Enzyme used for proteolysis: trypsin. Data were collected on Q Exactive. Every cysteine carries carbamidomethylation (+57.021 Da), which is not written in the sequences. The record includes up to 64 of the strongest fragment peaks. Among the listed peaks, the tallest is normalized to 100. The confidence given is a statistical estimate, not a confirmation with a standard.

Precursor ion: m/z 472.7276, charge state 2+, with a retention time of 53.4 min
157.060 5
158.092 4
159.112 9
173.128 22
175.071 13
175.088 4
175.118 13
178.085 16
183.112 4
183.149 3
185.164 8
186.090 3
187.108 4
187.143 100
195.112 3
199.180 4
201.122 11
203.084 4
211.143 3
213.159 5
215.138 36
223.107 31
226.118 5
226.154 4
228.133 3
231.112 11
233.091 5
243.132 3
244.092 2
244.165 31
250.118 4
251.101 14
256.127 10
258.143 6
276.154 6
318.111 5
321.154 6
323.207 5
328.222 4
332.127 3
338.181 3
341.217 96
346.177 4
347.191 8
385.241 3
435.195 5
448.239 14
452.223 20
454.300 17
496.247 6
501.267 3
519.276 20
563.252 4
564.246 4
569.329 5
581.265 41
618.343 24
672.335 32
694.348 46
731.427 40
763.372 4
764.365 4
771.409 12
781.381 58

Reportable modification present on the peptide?
No reportable modification.

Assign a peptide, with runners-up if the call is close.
{"YSIENYR": "99%"}

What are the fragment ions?
y1-17 = 158.092; y1 = 175.118; a2 = 223.107; b2-18 = 233.091; b2 = 251.101; y2-17 = 321.154; y2 = 338.181; b3-18 = 346.177; y3-17 = 435.195; y3 = 452.223; y4-18 = 563.252; y4 = 581.265; y5 = 694.348; y6-18 = 763.372; y6 = 781.381

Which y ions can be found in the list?
y1, y2, y3, y4, y5 and y6.

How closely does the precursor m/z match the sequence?
The m/z should be 472.7272 in theory, so the error is +0.7 ppm.

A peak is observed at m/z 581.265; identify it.
The peak at m/z 581.265 is y4: the last 4 residues (ENYR), charge 1+.

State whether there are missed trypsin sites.
There are none.